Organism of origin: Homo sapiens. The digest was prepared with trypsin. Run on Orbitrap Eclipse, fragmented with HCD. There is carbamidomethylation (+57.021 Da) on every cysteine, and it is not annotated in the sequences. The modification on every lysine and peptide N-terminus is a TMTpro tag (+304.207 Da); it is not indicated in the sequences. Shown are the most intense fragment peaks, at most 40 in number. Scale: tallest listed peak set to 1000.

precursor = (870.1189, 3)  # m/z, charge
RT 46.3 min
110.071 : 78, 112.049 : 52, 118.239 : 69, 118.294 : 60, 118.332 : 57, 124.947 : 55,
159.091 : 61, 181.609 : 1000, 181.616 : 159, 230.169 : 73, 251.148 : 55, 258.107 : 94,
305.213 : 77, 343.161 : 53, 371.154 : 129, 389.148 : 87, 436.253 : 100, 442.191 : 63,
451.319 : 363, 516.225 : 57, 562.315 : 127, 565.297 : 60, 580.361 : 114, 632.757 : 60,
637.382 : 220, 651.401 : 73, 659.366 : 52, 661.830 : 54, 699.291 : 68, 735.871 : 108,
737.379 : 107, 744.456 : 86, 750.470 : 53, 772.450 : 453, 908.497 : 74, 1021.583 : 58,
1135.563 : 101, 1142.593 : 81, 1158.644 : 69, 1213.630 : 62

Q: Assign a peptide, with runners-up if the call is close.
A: QEPIPSDAAQEMQELGEK
Chance of being right: 99%

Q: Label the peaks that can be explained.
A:
258.107 → internal DAA
305.213 → tag ion
371.154 → internal PSDA
389.148 → internal QEM
442.191 → internal PSDAA
451.319 → y1
562.315 → b2
580.361 → y2
637.382 → y3
659.366 → b3
744.456 → a4
750.470 → y4
772.450 → b4
1142.593 → b8
1213.630 → b9

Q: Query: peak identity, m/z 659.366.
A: The ion observed at m/z 659.366 is b3. It represents the first 3 residues (QEP), charge 1+.

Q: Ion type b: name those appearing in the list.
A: b2, b3, b4, b8 and b9.

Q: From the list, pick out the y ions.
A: y1, y2, y3 and y4.